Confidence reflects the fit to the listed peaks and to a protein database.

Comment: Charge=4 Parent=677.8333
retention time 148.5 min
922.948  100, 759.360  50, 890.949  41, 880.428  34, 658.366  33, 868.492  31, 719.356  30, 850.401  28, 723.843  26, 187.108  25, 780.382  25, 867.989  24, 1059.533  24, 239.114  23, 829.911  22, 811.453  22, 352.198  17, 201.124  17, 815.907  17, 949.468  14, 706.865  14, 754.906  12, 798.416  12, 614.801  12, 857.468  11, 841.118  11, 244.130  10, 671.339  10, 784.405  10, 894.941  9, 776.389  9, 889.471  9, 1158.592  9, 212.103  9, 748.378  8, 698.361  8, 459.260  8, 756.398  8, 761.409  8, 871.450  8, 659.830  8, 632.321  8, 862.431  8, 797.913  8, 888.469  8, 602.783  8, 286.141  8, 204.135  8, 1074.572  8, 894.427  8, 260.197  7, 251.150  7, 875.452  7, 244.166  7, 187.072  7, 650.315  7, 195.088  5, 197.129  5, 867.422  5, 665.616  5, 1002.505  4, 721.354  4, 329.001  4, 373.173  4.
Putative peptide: RC(+57.02)TQALYHSSIEALEVMSDQELK [high, 90%]
Modified residues: carbamidomethylation on C2
Calculated monoisotopic mass: 2707.2946 Da
Precursor error: +3.5 ppm
Marked peaks:
y2	260.197
y5	632.321
y6	719.356
y7	850.401
y8	949.468
b10++	602.783
b12++	723.843
b13++	759.360
b14++	815.907
b15++	880.428
b11-H2O++	650.315

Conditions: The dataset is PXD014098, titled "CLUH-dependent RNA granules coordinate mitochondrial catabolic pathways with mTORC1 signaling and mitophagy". Biological source: Mus musculus. The sample: material: primary hepatocytes; genotype: liver-specific Cluh knockout. Protease used: trypsin. Acquired on Q Exactive with HCD.